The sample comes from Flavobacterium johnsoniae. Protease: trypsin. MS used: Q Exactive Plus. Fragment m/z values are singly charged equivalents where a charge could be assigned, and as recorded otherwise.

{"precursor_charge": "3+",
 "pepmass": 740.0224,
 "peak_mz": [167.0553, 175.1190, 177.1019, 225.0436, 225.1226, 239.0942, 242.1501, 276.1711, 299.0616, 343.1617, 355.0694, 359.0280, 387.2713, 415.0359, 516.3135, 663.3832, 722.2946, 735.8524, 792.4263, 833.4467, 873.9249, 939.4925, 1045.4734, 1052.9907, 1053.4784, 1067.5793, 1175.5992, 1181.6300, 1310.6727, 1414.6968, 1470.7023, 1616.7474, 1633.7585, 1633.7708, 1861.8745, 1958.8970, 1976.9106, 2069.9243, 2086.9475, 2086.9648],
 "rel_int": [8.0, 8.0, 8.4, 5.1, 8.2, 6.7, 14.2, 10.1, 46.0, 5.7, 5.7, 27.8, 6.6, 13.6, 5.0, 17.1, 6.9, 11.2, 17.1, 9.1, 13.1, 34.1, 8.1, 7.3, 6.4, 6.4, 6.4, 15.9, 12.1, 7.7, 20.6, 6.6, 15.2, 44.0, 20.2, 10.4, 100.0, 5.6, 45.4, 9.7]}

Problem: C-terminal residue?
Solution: R (arginine).

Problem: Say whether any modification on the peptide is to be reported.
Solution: Modified: yes (deamidation on N3 and carbamidomethylation on C7).

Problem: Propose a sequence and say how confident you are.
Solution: IQN[Deamidated]DIYC[Carbamidomethyl]ENKFEFELVR
ID confidence: highly likely, 95%

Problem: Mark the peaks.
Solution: 175.12 is y1 | 225.12 is b2-NH3 | 242.15 is b2 | 276.17 is int KF | 387.27 is y3 | 516.31 is y4 | 663.38 is y5 | 735.85 is y11²⁺ | 792.43 is y6 | 873.92 is y13²⁺ | 939.49 is y7 | 1052.99 is y16²⁺ | 1067.58 is y8 | 1181.63 is y9 | 1310.67 is y10 | 1470.70 is y11 | 1616.75 is y12-NH3 | 1633.77 is y12 | 1861.87 is y14 | 1958.90 is y15-H2O | 1976.91 is y15 | 2086.95 is y16-H2O

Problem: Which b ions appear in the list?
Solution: b2.

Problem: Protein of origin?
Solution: PKD domain containing protein (Fjoh_1123, A5FKW5), residues 924 to 940.

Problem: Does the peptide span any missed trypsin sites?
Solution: 1 in total, after K10.